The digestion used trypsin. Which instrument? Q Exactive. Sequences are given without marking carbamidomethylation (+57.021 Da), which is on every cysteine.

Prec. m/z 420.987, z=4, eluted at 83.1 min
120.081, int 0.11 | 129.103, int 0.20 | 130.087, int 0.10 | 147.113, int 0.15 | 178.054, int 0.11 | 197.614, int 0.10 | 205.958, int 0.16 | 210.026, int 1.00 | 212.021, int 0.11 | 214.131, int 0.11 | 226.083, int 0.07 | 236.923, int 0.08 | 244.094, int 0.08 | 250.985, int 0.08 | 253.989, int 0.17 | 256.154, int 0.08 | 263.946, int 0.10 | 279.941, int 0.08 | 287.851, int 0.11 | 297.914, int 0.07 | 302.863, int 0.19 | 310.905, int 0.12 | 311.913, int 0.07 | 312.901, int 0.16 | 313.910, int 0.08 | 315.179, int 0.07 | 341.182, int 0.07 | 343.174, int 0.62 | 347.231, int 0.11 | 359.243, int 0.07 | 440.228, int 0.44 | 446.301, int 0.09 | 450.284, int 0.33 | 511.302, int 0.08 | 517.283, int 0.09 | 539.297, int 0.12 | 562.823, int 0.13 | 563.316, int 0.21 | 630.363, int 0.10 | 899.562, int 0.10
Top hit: RGEPVQDPDKIVSLK [99%]
Calculated mass: 1679.9206 Da
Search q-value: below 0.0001
Residues whose order the peaks leave open: R1-G2, Q6-D7, P8-I11, S13-L14
Marked peaks: b3 (343.174), b4 (440.228), y8^2 (450.284), y10-NH3^2 (563.316), y1-H2O (129.103), y1 (147.113), y10-H2O^2 (562.823), b5 (539.297), b2 (214.131), y3 (347.231), y8 (899.562), y1-NH3 (130.087), y4 (446.301), a5 (511.302), internal-QD (244.094), a3 (315.179), internal-PDK (341.182)